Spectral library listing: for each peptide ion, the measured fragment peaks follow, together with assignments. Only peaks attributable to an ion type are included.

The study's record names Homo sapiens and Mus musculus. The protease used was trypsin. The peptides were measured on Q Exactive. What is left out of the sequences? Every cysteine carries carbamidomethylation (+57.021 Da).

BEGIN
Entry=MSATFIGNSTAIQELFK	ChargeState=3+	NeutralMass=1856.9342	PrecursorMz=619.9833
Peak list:
(101.071,25) "immonium Q", (104.053,85) "immonium M", (120.081,100) "immonium F", (129.102,24) "y1-H2O", (130.086,16) "y1-NH3",
(143.117,26) "internal IG-CO", (145.097,10) "internal AT-CO", (147.112,36) "y1", (171.112,19) "internal IG", (172.071,15) "internal GN",
(173.092,12) "internal AT", (191.084,40) "a2", (201.069,20) "b2-H2O", (219.079,27) "b2", (221.128,17) "internal TF-CO",
(233.164,29) "internal FI-CO", (242.113,19) "internal SAT-H2O", (242.149,18) "internal IQ", (249.122,18) "internal TF", (258.108,23) "internal QE",
(260.124,15) "internal SAT", (261.158,14) "internal FI", (272.106,25) "b3-H2O", (294.180,37) "y2", (371.193,28) "internal IQE",
(373.154,13) "b4-H2O", (391.161,9) "b4", (407.192,14) "internal SATF", (407.263,19) "y3", (442.228,16) "internal AIQE",
(536.307,24) "y4", (538.231,15) "b5", (633.303,9) "b6-H2O", (646.357,10) "y5-H2O", (647.339,22) "y5-NH3",
(664.365,44) "y5", (777.449,53) "y6", (848.485,60) "y7", (949.534,25) "y8", (1036.563,10) "y9",
(1190.606,11) "y11-NH3"
END
Confidence: very likely